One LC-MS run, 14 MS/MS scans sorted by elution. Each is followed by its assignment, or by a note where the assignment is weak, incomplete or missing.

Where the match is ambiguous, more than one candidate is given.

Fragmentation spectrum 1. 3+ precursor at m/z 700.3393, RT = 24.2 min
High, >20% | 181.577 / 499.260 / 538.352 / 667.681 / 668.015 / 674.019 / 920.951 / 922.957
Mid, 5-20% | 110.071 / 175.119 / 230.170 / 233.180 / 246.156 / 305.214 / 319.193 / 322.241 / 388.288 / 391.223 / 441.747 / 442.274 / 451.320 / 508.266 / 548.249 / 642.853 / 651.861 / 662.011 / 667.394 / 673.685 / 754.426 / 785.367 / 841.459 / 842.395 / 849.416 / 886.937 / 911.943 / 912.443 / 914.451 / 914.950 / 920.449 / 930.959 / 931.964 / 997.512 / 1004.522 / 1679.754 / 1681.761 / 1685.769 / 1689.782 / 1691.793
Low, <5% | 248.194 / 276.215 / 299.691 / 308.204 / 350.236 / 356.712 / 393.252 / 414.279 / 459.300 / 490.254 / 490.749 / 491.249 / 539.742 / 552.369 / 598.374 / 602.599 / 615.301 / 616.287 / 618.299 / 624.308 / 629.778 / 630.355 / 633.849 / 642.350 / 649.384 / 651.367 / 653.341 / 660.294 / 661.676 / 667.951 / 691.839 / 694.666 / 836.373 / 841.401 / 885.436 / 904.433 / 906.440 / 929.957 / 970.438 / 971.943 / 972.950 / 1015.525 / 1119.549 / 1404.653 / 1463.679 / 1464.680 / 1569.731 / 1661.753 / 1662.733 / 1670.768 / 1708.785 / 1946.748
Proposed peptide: [TMTpro]-HRNS[Phospho]TDYSSESK[TMTpro], probable
Fragment annotation: 110.07 is imm H, 299.69 is b2^2, 305.21 is tag ion, 356.71 is b3^2, 391.22 is b4-H3PO4^2, 414.28 is a1, 441.75 is b5-H3PO4^2, 442.27 is b1, 451.32 is y1, 499.26 is b6-H3PO4^2, 538.35 is y2, 548.25 is b6^2, 598.37 is b2, 624.31 is b8-H3PO4^2, 629.78 is b7^2, 649.38 is y3-H2O, 667.39 is y3, 667.68 is p-H3PO4^3, 694.67 is p-NH3^3, 754.43 is y4, 841.46 is y5, 997.51 is b6-H3PO4, 1004.52 is y6, 1119.55 is y7, 1463.68 is b10-H3PO4, 1464.68 is b10-H3PO4 13C

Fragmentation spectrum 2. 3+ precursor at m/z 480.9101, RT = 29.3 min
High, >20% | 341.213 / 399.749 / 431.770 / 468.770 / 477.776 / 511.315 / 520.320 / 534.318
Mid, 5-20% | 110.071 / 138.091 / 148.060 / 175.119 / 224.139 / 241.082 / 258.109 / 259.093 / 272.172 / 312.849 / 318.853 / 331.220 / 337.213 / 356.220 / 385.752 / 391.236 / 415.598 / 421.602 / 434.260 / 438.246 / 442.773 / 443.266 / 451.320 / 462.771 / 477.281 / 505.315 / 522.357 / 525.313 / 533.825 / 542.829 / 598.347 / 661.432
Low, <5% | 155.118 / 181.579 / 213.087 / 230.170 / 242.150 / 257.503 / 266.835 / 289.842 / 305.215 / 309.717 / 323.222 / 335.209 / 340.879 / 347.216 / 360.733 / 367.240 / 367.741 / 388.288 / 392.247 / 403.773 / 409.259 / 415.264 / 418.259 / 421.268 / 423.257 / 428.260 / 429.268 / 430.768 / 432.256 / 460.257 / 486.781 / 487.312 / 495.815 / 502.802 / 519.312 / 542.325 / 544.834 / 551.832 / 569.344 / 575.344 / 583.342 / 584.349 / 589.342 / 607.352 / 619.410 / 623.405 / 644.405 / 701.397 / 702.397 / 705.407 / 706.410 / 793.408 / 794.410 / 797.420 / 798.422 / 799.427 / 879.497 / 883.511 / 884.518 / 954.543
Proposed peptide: [TMTpro]-SLRHSS[Phospho]IQE, possible or [TMTpro]-SLRHS[Phospho]SIQE, unlikely
Fragment annotation (best match): 110.07 is imm H, 148.06 is y1, 258.11 is y2-H2O, 259.09 is y2-NH3, 305.22 is tag ion, 331.22 is b3^2, 391.24 is b4-NH3^2, 392.25 is b1, 399.75 is b4^2, 434.26 is b5-H2O^2, 443.27 is b5^2, 477.78 is b6-H3PO4^2, 534.32 is b7-H3PO4^2, 598.35 is b8-H3PO4^2, 644.41 is b3-NH3, 661.43 is b3, 954.54 is b6-H3PO4

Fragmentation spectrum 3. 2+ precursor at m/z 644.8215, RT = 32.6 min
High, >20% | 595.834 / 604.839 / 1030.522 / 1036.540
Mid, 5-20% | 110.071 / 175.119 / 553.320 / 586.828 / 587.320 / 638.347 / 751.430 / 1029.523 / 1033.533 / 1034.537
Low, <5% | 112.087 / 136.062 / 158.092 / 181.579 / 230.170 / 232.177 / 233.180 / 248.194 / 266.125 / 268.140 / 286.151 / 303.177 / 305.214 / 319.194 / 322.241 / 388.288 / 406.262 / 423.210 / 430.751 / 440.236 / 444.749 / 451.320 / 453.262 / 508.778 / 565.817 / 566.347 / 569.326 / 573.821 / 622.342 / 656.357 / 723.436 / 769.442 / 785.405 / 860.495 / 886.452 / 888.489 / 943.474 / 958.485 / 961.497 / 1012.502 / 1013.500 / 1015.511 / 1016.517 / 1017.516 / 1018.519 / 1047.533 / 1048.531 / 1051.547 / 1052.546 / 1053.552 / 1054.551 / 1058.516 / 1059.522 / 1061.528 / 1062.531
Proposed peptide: [TMTpro]-TYS[Phospho]LHQR, confident
Fragment annotation: 110.07 is imm H, 112.09 is imm R-NH3, 158.09 is y1-NH3, 175.12 is y1, 266.13 is int(HQ), 286.15 is y2-NH3, 303.18 is y2, 305.21 is tag ion, 406.26 is b1, 423.21 is y3-NH3, 440.24 is y3, 444.75 is b5-H3PO4^2, 508.78 is b6-H3PO4^2, 553.32 is y4, 569.33 is b2, 595.83 is p-H3PO4^2, 622.34 is y5-H3PO4, 638.35 is b3-H3PO4, 751.43 is b4-H3PO4, 785.41 is y6-H3PO4, 888.49 is b5-H3PO4

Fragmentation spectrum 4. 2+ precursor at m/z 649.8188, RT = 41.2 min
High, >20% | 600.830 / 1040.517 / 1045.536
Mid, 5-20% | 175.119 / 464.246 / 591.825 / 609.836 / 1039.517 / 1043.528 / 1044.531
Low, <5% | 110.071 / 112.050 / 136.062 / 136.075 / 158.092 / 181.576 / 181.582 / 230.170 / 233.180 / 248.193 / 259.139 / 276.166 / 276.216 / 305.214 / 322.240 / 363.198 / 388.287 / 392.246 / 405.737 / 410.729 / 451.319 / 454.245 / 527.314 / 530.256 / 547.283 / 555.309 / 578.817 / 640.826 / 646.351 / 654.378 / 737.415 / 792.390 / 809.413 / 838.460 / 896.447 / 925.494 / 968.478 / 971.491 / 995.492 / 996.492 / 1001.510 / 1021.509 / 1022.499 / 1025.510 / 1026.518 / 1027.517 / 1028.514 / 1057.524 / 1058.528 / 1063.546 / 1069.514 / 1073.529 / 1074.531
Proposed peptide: [TMTpro]-SYVT[Phospho]TSTR, confident
Fragment annotation: 136.08 is imm Y, 158.09 is y1-NH3, 175.12 is y1, 259.14 is y2-NH3, 276.17 is y2, 305.21 is tag ion, 363.20 is y3, 392.25 is b1, 464.25 is y4, 527.31 is a2, 547.28 is y5-H3PO4, 555.31 is b2, 600.83 is p-H3PO4^2, 646.35 is y6-H3PO4, 654.38 is b3, 737.42 is b4-H3PO4, 809.41 is y7-H3PO4, 838.46 is b5-H3PO4, 925.49 is b6-H3PO4

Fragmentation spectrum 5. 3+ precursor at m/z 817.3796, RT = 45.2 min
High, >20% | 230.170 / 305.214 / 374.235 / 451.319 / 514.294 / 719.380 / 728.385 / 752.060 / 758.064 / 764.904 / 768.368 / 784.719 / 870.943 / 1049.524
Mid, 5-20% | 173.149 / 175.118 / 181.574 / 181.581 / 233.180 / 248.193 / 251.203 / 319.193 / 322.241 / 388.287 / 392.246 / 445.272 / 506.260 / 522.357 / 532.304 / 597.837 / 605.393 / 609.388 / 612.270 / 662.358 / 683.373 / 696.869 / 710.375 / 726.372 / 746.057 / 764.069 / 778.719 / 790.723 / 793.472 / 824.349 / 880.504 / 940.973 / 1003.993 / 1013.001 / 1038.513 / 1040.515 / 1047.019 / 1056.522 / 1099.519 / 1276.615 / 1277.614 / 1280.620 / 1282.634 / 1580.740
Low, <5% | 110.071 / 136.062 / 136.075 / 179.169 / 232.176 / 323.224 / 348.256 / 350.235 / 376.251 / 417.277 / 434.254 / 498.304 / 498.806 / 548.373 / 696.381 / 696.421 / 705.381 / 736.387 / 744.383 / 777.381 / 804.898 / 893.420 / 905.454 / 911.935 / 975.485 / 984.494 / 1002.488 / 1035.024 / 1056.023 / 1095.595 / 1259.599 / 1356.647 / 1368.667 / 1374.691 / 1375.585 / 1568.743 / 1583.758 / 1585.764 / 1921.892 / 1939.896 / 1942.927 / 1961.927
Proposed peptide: [TMTpro]-S[Phospho]AS[Phospho]PDYNRTNSPSSAK[TMTpro], confident
Fragment annotation: 136.08 is imm Y, 305.21 is tag ion, 445.27 is b2-H3PO4, 451.32 is y1, 522.36 is y2, 609.39 is y3, 612.27 is b3-H3PO4, 683.37 is y10^2, 696.42 is y4, 764.90 is y11^2, 784.72 is p-H3PO4^3, 793.47 is y5, 824.35 is b5-H3PO4, 870.94 is y13^2, 880.50 is y6, 905.45 is y14-H3PO4^2, 940.97 is y15-H3PO4^2, 1095.60 is y8

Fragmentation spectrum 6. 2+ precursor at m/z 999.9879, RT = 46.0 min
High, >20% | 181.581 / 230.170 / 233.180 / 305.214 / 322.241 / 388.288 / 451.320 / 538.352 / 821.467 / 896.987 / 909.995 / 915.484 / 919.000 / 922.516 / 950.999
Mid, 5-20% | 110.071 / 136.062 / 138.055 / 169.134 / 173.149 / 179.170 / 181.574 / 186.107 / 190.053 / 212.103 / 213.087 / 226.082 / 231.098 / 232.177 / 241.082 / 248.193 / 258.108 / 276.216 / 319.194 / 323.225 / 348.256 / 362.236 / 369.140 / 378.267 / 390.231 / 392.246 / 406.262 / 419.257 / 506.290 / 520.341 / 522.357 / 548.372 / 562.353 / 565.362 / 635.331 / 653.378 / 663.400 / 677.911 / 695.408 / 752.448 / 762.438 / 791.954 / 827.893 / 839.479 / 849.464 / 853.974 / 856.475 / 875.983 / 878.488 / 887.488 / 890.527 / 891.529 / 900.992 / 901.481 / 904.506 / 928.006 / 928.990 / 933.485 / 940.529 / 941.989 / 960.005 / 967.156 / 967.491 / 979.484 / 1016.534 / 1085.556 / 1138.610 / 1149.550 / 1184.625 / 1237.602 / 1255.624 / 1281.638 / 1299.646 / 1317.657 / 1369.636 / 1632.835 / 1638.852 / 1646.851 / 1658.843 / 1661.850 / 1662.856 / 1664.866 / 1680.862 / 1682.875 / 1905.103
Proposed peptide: [Acetyl]-M[Oxidation]ENNK[TMTpro]T[Phospho]SVDSK[TMTpro], likely or [Acetyl]-M[Oxidation]ENNK[TMTpro]TS[Phospho]VDSK[TMTpro], unlikely
Fragment annotation (best match): 190.05 is b1, 305.21 is tag ion, 369.14 is b3-CH4SO, 451.32 is y1, 520.34 is y2-H2O, 538.35 is y2, 653.38 is y3, 677.91 is y7-H3PO4^2, 752.45 is y4, 791.95 is y9-H3PO4^2, 821.47 is y5-H2O, 839.48 is y5, 856.48 is y10-H3PO4^2, 915.48 is b5-CH4SO, 922.52 is y6-H3PO4, 951.00 is p-H3PO4^2, 979.48 is b5, 1149.55 is b7-H3PO4, 1662.86 is y9-H2O

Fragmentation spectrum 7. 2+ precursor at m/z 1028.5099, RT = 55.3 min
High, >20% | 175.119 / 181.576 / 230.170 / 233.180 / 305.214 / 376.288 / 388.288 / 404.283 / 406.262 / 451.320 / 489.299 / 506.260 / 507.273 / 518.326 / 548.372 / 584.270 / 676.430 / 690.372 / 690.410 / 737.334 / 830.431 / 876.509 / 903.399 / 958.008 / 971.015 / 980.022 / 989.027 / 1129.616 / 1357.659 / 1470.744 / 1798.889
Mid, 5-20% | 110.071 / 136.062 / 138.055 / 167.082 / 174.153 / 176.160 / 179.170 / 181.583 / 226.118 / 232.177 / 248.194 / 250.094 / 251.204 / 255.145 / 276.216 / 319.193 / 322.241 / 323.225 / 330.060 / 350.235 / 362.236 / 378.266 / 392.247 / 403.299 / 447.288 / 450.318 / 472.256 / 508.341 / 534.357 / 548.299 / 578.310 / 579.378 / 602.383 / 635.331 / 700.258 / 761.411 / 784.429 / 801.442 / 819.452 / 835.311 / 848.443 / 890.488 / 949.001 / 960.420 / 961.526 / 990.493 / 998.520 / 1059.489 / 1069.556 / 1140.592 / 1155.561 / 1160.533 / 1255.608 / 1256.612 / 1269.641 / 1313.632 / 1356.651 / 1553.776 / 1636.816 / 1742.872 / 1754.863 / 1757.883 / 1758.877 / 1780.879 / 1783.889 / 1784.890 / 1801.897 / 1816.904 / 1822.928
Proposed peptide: [TMTpro]-TT[Phospho]ITTTTSSSTTVGSAR, likely or [TMTpro]-TTIT[Phospho]TTTSSSTTVGSAR, unlikely
Fragment annotation (best match): 175.12 is y1, 305.21 is tag ion, 378.27 is a1, 406.26 is b1, 472.26 is y5-NH3, 489.30 is b2-H3PO4, 602.38 is b3-H3PO4, 1255.61 is y13, 1356.65 is y14, 1783.89 is b16-H3PO4, 1784.89 is b16-H3PO4 13C

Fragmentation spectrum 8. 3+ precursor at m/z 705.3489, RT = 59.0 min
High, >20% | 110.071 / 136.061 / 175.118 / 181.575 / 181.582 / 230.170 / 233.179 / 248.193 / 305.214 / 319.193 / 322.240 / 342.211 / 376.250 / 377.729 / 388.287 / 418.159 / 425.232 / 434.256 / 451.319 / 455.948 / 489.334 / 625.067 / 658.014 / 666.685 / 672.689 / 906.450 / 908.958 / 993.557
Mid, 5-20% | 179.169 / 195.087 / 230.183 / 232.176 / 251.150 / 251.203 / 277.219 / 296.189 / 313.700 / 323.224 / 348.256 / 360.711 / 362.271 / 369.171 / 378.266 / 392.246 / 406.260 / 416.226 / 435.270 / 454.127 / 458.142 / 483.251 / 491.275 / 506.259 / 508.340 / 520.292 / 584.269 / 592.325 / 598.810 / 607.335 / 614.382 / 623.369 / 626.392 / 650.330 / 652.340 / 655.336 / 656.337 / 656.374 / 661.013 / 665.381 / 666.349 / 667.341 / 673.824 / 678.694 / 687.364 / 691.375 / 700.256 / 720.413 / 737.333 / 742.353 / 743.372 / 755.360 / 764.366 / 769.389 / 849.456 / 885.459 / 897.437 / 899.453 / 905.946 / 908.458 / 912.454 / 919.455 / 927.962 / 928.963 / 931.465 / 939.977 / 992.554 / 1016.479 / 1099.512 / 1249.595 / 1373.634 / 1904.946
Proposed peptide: [TMTpro]-ALHGAQTS[Phospho]DEERFLR, likely or [TMTpro]-ALHGAQT[Phospho]SDEERFLR, unlikely
Fragment annotation (best match): 110.07 is imm H, 175.12 is y1, 296.19 is y4^2, 305.21 is tag ion, 313.70 is b3^2, 342.21 is b4^2, 348.26 is a1, 360.71 is y5^2, 376.25 is b1, 377.73 is b5^2, 416.23 is y6-H2O^2, 425.23 is y6^2, 435.27 is y3, 489.33 is b2, 626.39 is b3, 672.69 is p-H3PO4^3, 720.41 is y5, 764.37 is y13-H3PO4^2, 849.46 is y6

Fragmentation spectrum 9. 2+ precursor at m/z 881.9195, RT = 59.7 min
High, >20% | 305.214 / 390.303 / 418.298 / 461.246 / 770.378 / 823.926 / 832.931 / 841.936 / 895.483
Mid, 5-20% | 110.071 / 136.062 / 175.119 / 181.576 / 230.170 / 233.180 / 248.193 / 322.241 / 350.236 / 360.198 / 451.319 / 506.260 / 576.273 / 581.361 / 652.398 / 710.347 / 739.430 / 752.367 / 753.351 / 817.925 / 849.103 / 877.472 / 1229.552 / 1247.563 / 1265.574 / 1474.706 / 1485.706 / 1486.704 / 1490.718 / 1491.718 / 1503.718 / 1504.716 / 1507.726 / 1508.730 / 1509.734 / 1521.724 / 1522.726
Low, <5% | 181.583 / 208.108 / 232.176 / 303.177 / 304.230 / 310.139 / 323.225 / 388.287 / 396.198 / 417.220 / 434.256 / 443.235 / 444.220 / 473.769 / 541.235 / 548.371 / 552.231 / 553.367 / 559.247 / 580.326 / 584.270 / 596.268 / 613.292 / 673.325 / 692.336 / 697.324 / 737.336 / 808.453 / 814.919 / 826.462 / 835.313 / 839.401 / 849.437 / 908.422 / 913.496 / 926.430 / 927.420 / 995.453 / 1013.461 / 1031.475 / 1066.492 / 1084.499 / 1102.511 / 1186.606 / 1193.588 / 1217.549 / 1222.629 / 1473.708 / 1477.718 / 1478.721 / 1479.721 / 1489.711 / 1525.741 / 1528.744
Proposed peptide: [TMTpro]-IYASSS[Phospho]PPDTGQR, confident
Fragment annotation: 175.12 is y1, 303.18 is y2, 305.21 is tag ion, 310.14 is int(PPD), 360.20 is y3, 390.30 is a1, 418.30 is b1, 443.24 is y4-H2O, 444.22 is y4-NH3, 461.25 is y4, 553.37 is a2, 559.25 is y5-NH3, 576.27 is y5, 581.36 is b2, 596.27 is int(PPDTGQ), 652.40 is b3, 673.33 is y6, 739.43 is b4, 752.37 is y7-H2O, 753.35 is y7-NH3, 770.38 is y7, 808.45 is b5-H2O, 826.46 is b5, 832.93 is p-H3PO4^2, 839.40 is y8-H3PO4, 895.48 is b6-H3PO4, 926.43 is y9-H3PO4, 1013.46 is y10-H3PO4, 1084.50 is y11-H3PO4, 1247.56 is y12-H3PO4

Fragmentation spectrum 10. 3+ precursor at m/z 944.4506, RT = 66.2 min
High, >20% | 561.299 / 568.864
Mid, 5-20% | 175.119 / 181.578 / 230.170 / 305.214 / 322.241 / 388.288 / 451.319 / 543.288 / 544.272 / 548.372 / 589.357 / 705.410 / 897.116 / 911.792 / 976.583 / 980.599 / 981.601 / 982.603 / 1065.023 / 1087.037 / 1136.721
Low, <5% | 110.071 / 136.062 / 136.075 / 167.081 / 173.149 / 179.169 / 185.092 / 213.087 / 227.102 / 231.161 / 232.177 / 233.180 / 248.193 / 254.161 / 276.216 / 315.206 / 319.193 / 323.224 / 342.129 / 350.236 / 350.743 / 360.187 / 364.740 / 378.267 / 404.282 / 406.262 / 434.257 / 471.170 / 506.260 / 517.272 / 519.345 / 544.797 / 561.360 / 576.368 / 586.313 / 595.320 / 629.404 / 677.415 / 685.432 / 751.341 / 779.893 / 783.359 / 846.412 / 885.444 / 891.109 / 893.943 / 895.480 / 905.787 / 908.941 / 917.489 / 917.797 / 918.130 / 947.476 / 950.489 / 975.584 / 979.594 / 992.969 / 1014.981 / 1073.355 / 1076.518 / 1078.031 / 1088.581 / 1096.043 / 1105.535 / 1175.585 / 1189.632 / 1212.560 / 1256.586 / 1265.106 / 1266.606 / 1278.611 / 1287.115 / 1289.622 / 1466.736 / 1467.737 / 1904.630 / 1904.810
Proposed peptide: [TMTpro]-TLGEPDNNRSTS[Phospho]VELTGDPSTTR, possible or [TMTpro]-TLGEPDNNRS[Phospho]TSVELTGDPSTTR, unlikely or [TMTpro]-TLGEPDNNRST[Phospho]SVELTGDPSTTR, unlikely
Fragment annotation (best match): 167.08 is int(PS-H2O), 175.12 is y1, 185.09 is int(PS), 213.09 is int(PD), 227.10 is int(EP), 305.21 is tag ion, 342.13 is int(EPD), 360.19 is y3-NH3, 378.27 is a1, 406.26 is b1, 519.35 is b2, 543.29 is y5-H2O, 544.27 is y5-NH3, 548.37 is a3, 561.30 is y5, 576.37 is b3, 677.42 is a4, 705.41 is b4, 779.89 is b12-H3PO4^2, 893.94 is b14-H3PO4^2, 908.94 is y17-H3PO4^2, 911.79 is p-H3PO4^3, 917.49 is b6, 947.48 is y9, 950.49 is b15-H3PO4^2, 1014.98 is y19-H3PO4^2, 1076.52 is y10, 1087.04 is b18-H3PO4^2, 1175.59 is y11

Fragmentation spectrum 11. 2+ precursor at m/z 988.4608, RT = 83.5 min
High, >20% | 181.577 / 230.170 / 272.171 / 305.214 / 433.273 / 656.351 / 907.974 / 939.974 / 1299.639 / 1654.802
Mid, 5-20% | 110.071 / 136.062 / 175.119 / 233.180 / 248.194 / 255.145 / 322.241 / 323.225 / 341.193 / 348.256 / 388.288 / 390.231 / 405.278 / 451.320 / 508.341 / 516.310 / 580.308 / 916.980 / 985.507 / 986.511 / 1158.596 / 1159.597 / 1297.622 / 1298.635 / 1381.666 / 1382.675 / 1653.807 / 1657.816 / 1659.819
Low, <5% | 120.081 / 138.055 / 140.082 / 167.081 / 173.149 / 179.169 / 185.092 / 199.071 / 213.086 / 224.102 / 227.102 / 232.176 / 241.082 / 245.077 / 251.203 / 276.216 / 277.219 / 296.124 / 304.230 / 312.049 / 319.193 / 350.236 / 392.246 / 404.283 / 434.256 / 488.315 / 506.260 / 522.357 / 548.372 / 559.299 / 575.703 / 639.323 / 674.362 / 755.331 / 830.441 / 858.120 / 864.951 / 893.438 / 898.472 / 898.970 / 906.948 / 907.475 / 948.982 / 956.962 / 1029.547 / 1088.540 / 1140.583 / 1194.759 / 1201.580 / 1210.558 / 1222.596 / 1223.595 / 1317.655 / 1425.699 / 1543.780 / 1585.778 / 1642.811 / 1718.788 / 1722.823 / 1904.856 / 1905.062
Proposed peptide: [TMTpro]-QM[Oxidation]PSESLEPAFS[Phospho]PR, confident
Fragment annotation: 120.08 is imm F, 175.12 is y1, 255.15 is y2-NH3, 272.17 is y2, 305.21 is tag ion, 341.19 is y3-H3PO4, 405.28 is a1, 433.27 is b1, 516.31 is b2-CH4SO, 559.30 is y5-H3PO4, 580.31 is b2, 656.35 is y6-H3PO4, 893.44 is b5, 898.47 is y8-H3PO4, 985.51 is y9-H3PO4, 1029.55 is b7-CH4SO, 1158.60 is b8-CH4SO, 1159.60 is b8-CH4SO 13C, 1201.58 is y11-H3PO4, 1222.60 is b8, 1223.60 is b8 13C, 1298.64 is y12-H3PO4

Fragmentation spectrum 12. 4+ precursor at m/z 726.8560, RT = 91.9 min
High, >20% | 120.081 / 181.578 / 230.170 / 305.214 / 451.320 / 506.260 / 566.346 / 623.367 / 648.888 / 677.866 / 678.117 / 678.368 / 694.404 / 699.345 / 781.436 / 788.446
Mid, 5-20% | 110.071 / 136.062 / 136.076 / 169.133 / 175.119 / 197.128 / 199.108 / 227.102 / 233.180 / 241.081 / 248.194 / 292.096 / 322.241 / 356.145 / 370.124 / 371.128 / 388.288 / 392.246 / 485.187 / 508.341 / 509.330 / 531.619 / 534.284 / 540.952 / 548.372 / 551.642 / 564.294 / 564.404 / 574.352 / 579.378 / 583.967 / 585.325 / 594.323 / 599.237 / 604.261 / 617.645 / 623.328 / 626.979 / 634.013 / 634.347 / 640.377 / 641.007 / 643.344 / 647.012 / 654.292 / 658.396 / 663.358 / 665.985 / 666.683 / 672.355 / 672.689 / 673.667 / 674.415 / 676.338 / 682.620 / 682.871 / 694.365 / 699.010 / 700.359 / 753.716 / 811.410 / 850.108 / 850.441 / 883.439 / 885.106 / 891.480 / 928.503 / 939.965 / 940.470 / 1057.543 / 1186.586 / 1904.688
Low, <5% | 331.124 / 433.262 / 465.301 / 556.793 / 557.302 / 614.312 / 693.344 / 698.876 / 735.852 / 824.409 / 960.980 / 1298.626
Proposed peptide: [TMTpro]-SIS[Phospho]VDIRRT[Phospho]PEEEFSAGDK[TMTpro], probable or [TMTpro]-S[Phospho]ISVDIRRT[Phospho]PEEEFSAGDK[TMTpro], unlikely
Fragment annotation (best match): 120.08 is imm F, 305.21 is tag ion, 331.12 is int(SAGD), 356.15 is int(PEE), 392.25 is b1, 451.32 is y1, 485.19 is int(PEEE), 566.35 is y2, 574.35 is b3-H3PO4, 623.37 is y3, 673.67 is y14^3, 694.40 is y4, 781.44 is y5, 788.45 is b5-H3PO4, 928.50 is y6, 939.97 is b13-H3PO4^2, 940.47 is b13-H3PO4^2 13C, 1057.54 is y7, 1186.59 is y8

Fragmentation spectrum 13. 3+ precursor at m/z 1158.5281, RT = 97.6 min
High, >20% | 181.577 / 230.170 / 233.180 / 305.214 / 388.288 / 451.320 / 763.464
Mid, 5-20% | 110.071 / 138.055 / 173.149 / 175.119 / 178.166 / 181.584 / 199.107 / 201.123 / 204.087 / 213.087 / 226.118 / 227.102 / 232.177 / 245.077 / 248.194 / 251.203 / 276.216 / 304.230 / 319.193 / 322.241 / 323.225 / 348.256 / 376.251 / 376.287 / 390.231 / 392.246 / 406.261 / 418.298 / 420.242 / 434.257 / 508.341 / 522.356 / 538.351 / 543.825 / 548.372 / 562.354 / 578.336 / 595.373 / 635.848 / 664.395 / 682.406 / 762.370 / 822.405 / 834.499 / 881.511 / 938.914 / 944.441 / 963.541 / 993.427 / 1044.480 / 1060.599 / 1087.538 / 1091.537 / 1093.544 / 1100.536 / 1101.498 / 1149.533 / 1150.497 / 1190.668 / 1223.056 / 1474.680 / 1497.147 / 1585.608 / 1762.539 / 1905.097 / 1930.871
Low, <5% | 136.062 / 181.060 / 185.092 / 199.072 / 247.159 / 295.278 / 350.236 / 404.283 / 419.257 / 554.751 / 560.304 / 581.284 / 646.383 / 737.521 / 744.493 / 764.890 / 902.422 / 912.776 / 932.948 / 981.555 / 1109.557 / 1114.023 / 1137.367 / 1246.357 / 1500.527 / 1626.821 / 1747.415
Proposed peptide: [TMTpro]-SK[TMTpro]FDS[Phospho]DEEDEDAENLEAVS[Phospho]SGK[TMTpro], confident
Fragment annotation: 305.21 is tag ion, 392.25 is b1, 451.32 is y1, 508.34 is y2, 543.83 is b4^2, 595.37 is y3, 635.85 is b6-H3PO4^2, 664.40 is y4-H3PO4, 762.37 is y4, 763.46 is y5-H3PO4, 764.89 is b8-H3PO4^2, 822.41 is b9-H3PO4^2, 834.50 is y6-H3PO4, 944.44 is b11-H3PO4^2, 963.54 is y7-H3PO4, 993.43 is b11^2, 1101.50 is b14-H3PO4^2, 1150.50 is b14^2, 1190.67 is y9-H3PO4

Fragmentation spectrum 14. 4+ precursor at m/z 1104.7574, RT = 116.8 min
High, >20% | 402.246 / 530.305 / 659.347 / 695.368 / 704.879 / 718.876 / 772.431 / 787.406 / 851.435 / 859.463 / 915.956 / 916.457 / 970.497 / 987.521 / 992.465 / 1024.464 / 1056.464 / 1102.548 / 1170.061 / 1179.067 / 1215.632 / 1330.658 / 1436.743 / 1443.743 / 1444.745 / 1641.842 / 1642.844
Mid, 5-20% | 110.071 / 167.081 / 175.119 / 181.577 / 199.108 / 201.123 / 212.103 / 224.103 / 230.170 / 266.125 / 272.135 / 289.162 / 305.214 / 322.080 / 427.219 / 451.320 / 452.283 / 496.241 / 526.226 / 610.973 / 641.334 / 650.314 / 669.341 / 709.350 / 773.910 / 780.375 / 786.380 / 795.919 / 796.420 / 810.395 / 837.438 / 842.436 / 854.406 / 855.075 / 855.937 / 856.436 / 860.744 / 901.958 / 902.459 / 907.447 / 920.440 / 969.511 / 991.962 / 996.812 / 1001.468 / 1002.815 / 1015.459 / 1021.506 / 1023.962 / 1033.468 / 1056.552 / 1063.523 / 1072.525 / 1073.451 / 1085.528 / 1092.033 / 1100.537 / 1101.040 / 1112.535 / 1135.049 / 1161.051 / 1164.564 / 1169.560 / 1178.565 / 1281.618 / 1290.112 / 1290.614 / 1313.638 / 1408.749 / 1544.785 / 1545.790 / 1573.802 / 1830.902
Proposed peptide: [TMTpro]-FQDDRVTNGVHQEPNTGSS[Phospho]PGS[Phospho]PTLDIDQSIEQLNR, possible or [TMTpro]-FQDDRVTNGVHQEPNTGS[Phospho]SPGS[Phospho]PTLDIDQSIEQLNR, unlikely
Fragment annotation (best match): 110.07 is imm H, 175.12 is y1, 199.11 is int(PT), 201.12 is int(VT), 212.10 is int(PN), 266.13 is int(HQ), 272.14 is y2-NH3, 289.16 is y2, 305.21 is tag ion, 322.08 is int(S[Phospho]PG), 402.25 is y3, 427.22 is int(PTLD), 452.28 is b1, 530.31 is y4, 610.97 is b13^3, 641.33 is y5-H2O, 659.35 is y5, 669.34 is b9^2, 695.37 is b3, 718.88 is b10^2, 772.43 is y6, 787.41 is b11^2, 810.40 is b4, 842.44 is y7-NH3, 851.44 is b12^2, 855.94 is y15-H3PO4^2, 856.44 is y15-H3PO4^2 13C, 859.46 is y7, 907.45 is b13-NH3^2, 915.96 is b13^2, 916.46 is b13^2 13C, 969.51 is y8-H2O, 970.50 is y8-NH3, 987.52 is y8, 1021.51 is b15^2, 1056.46 is y18-H2O^2, 1063.52 is b16-NH3^2, 1085.53 is y9-NH3, 1092.03 is b17-NH3^2, 1100.54 is b17^2, 1101.04 is b17^2 13C, 1102.55 is y9, 1135.05 is b18-H2O^2, 1178.57 is b19-H3PO4^2, 1179.07 is b19-H3PO4^2 13C, 1215.63 is y10, 1313.64 is y11-NH3, 1330.66 is y11, 1408.75 is a10, 1436.74 is b10, 1443.74 is y12, 1444.75 is y12 13C, 1544.79 is y13, 1545.79 is y13 13C, 1573.80 is b11, 1641.84 is y14, 1642.84 is y14 13C, 1830.90 is b13

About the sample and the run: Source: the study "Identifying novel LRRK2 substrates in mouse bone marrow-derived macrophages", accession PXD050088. Origin (species): Mus musculus. Experimental condition: material: bone marrow-derived macrophages. Enzyme used for proteolysis: trypsin. Instrument = Orbitrap Eclipse; fragmentation = HCD.